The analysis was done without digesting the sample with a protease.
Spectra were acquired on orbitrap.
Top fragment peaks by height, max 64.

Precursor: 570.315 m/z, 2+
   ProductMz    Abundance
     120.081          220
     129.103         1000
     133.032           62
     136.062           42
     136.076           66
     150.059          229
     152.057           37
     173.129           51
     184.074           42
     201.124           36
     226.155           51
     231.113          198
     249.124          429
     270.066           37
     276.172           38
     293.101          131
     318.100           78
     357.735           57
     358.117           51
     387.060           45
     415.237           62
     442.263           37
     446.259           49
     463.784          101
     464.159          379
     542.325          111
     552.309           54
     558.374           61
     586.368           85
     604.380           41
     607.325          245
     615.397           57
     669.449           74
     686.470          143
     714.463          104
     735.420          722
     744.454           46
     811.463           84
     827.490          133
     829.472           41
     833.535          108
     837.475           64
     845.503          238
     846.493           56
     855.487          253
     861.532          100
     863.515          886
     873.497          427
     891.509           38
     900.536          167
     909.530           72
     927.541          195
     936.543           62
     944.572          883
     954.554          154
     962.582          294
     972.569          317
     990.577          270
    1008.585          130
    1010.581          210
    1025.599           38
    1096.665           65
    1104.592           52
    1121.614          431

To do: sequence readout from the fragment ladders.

The precursor appears at m/z 570.315 with charge 2+; its neutral mass is 1138.615 Da.

y ions in order from the C-terminus, measured from water plus a proton (19.018):
y1 150.059: +131.041 = M
y2 249.124: +99.065 = V
y? 607.325: +358.201 = an unresolved gap
y? 735.420: +128.095 = K
y? 863.515: +128.095 = K
y? 1010.581: +147.066 = F
Mass difference, last y ion to MH+: 129.04 = E

Beginning at a proton (1.007), read the b ions from the N-terminus:
b? 891.509: +890.502 = an unresolved gap
b? 990.577: +99.068 = V
MH+ less water exceeds the last b ion by 131.04, corresponding to M

Combined: EFKK{358.201}VM. These steps give only the mass of each gap.

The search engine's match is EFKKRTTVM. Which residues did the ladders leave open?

358.201 = RTT (calculated 358.196)
Peptide mass: 1138.617 Da (calculated).

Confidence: very strong
Fragment ions:
| m/z | ion |
|---|---|
| 120.08 | imm(F) |
| 150.06 | y1 |
| 249.12 | y2 |
| 446.26 | b7^2+ |
| 607.33 | y5 |
| 735.42 | y6 |
| 845.50 | y7-H2O |
| 846.49 | y7-NH3 |
| 863.52 | y7 |
| 873.50 | b7-H2O |
| 891.51 | b7 |
| 962.58 | a8 |
| 972.57 | b8-H2O |
| 990.58 | b8 |
| 1010.58 | y8 |